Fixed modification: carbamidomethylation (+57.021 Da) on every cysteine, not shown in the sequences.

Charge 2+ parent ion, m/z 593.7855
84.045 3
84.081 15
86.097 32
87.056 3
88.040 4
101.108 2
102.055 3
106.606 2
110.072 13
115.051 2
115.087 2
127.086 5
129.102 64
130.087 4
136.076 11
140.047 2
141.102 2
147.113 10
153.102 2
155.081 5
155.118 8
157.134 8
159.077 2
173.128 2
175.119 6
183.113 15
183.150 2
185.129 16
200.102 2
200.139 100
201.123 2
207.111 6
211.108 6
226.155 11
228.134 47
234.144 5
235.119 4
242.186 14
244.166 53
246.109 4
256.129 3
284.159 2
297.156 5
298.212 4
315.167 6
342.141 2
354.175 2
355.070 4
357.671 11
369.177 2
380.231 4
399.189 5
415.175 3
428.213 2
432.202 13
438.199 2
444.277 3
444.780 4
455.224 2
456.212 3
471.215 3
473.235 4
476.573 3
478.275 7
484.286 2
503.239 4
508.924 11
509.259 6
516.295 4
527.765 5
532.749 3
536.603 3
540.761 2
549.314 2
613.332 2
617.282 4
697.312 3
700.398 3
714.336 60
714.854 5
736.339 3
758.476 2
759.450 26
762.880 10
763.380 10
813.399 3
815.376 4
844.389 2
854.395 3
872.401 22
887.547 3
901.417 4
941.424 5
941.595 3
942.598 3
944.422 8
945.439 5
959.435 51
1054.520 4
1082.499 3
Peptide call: NLSGTPNAPCR
Probability correct: 0.99
Close rivals: none
PTMs: only the fixed ones
Theoretical neutral mass: 1185.5561 Da
Backbone bonds with an ion: 8 of 10
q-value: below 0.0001
Protein: Transmembrane 9 superfamily member (NEMVEDRAFT_v1g188125, A7SCC5)
Protein positions: 413-423
Observed mass: 1185.556 Da
Residues whose order the peaks leave open: N1-L2, P9-C10
What each peak is: 200.139 a2; 714.336 y6; 959.435 y9; 228.134 b2; 86.097 immonium L/I; 872.401 y8; 183.113 LS-H2O internal; 432.202 y3; 357.671 y6 2+; 315.167 b3; 211.108 b2-NH3; 175.119 y1; 941.424 y9-H2O; 399.189 y7-H2O 2+; 297.156 b3-H2O; 473.235 b5; 246.109 SGT internal; 815.376 y7; 503.239 y4; 617.282 y5; 471.215 y9-H2O 2+; 456.212 b5-NH3; 854.395 y8-H2O; 87.056 a1; 256.129 GTP internal; 697.312 y6-NH3; 415.175 y3-NH3; 354.175 b4-H2O; 455.224 b5-H2O; 201.123 LS internal; 173.128 LS-CO internal; 159.077 GT internal

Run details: organism=Nematostella vectensis. Proteolysis: trypsin. Measured on Q Exactive (HCD).